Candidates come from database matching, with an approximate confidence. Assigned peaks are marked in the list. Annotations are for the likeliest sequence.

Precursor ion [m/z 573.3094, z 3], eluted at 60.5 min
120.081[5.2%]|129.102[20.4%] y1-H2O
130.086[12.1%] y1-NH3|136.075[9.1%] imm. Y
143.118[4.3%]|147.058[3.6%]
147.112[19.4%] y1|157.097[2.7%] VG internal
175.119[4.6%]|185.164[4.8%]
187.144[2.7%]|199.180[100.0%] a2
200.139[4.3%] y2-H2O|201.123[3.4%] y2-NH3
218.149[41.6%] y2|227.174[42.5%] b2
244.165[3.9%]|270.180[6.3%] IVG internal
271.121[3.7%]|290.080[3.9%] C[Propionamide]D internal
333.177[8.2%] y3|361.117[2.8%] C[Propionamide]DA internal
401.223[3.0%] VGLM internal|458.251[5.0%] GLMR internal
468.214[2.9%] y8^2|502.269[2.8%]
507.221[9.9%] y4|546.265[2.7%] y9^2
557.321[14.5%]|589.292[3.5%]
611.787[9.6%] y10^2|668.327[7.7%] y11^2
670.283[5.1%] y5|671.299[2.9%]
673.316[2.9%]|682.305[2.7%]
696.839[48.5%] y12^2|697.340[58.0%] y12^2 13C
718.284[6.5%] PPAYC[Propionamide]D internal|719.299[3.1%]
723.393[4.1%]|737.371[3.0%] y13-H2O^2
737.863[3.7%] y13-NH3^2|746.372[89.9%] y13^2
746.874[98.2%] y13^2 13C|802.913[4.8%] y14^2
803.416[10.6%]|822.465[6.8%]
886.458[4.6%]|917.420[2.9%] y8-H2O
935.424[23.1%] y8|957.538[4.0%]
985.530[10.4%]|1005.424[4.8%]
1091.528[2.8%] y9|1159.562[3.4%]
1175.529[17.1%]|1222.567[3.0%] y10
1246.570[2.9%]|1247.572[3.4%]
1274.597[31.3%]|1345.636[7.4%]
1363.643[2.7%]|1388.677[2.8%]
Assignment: LIVGLMRPPAYC[Propionamide]DAK
ID confidence: 0.99
Mods: propionamide on C12
Molecular formula: C77H128N20O20S2
Matched intensity: 79%
Source protein: Annexin A6 (ANXA6, P08133)
Neutral mass: 1716.906 Da

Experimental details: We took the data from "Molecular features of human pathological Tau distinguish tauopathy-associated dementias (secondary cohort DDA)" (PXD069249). Sample: Homo sapiens. Pathological Tau was isolated from post-mortem brain tissue of people with different tauopathies to find disease-specific molecular features. This subset compares progressive supranuclear palsy, corticobasal degeneration and Pick's disease in one brain region (Brodmann area 39). Sample details: material: brain tissue, Brodmann area 39; extract: sarkosyl-insoluble fraction; clinical group: Pick's disease. Digested with trypsin. Instrument: Q Exactive HF (fragmentation by HCD).